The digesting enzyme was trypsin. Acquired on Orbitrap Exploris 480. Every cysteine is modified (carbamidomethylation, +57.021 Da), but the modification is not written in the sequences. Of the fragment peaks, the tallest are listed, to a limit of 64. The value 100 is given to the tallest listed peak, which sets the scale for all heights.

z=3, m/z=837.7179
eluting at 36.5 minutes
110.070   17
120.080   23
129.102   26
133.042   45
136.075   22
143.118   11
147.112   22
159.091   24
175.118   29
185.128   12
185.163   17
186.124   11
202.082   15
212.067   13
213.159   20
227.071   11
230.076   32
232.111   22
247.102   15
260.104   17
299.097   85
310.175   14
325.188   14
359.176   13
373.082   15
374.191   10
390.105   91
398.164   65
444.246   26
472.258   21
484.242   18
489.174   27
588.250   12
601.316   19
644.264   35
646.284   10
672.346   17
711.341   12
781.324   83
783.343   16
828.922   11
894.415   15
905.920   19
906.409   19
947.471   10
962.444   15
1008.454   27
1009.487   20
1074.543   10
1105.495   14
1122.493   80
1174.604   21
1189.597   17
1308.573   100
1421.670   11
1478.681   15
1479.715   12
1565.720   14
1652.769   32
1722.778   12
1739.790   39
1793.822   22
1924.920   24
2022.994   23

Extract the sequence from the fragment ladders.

The 3+ precursor ion, m/z 837.7179, has neutral mass 2510.132 Da.

y series | from C-terminus | start H2O + H+ (19.018):
y1 147.112: +128.094 = K
y2 310.175: +163.063 = Y
y4 484.242: +174.067 = tentatively S + S
y5 644.264: +160.022 = C(+57.02)
y6 781.324: +137.060 = H
y7 894.415: +113.091 = L/I
y8 1008.454: +114.039 = N
y9 1122.493: +114.039 = N
y10 1308.573: +186.080 = W
y11 1421.670: +113.097 = L/I
y12 1478.681: +57.011 = G
y13 1565.720: +87.039 = S
y14 1652.769: +87.049 = S
y15 1739.790: +87.021 = S
y 2022.994: +283.204 = a gap that this step does not resolve
Difference between MH+ and the last y ion: 488.15 = a gap that this step does not resolve

The b ions, taken from the N-terminus, build up from a proton (1.007):
b2 230.076: +229.069 = a gap, perhaps D + N
b3 390.105: +160.029 = C(+57.02)
b4 489.174: +99.069 = V
b5 588.250: +99.076 = V

The complement of y 1739.790 lies 184.11 from b 588.250: a gap, perhaps A + L/I

Reading, N- to C-terminus: [gap 229.069]CVV[gap 184.11]SSSGLWNNLHC[gap 174.067]YK (unresolved stretches are given as masses). L is written for L/I.

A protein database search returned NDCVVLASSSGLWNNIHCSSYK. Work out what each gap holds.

ND weighs 229.070, for the gap of 229.069.
LA weighs 184.121, for the gap of 184.11.
SS weighs 174.064, for the gap of 174.067.
Calculated mass 2510.132 Da; observed 2510.132 Da.

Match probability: 99%
Peak assignments:
y10+ 1308.573
b3+ 390.105
y6+ 781.324
y9+ 1122.493
immonium C(cam) 133.042
y15+ 1739.790
y5+ 644.264
b2+ 230.076
y14+ 1652.769
y8+ 1008.454
b4+ 489.174
y1-H2O+ 129.102
immonium W 159.091
y18+ 2022.994
internal CV-CO 232.111
immonium Y 136.075
y16-NH3+ 1793.822
y1+ 147.112
internal CVVL 472.258
internal VL 213.159
y16++ 905.920
y4+ 484.242
internal CV 260.104
immonium H 110.070
internal VL-CO 185.163
y7+ 894.415
b3-NH3+ 373.082
y12+ 1478.681
y17++ 962.444
a2+ 202.082
y2+ 310.175
y13+ 1565.720
y9-NH3+ 1105.495
b2-H2O+ 212.067
internal CVV 359.176
b5+ 588.250
y15-NH3+ 1722.778
y11++ 711.341
internal LA 185.128
y11+ 1421.670
y10-NH3++ 646.284